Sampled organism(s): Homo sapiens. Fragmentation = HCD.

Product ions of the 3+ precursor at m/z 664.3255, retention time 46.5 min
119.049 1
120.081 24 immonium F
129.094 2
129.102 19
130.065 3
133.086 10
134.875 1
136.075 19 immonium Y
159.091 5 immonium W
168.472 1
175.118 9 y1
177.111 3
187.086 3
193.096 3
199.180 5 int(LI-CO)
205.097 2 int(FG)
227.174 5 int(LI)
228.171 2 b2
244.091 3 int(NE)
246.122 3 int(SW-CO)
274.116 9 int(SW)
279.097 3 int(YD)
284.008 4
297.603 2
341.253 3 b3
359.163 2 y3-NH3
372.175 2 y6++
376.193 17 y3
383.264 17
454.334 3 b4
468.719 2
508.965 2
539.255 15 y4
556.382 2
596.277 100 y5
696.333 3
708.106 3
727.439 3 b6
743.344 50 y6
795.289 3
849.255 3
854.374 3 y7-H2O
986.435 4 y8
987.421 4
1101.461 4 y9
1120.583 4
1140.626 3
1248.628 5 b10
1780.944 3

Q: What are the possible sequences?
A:
  VKLISWYDNEFGYSNR: 0.98

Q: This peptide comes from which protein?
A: Glyceraldehyde-3-phosphate dehydrogenase (GAPDH, P04406), residues 308 to 323.

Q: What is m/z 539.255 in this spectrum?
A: At m/z 539.255: y4, corresponding to the last 4 residues (YSNR), charge 1+.

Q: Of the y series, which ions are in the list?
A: y1, y3, y4, y5, y6, y8 and y9.

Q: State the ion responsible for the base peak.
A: The peak at m/z 596.277 is y5: the last 5 residues (GYSNR), charge 1+.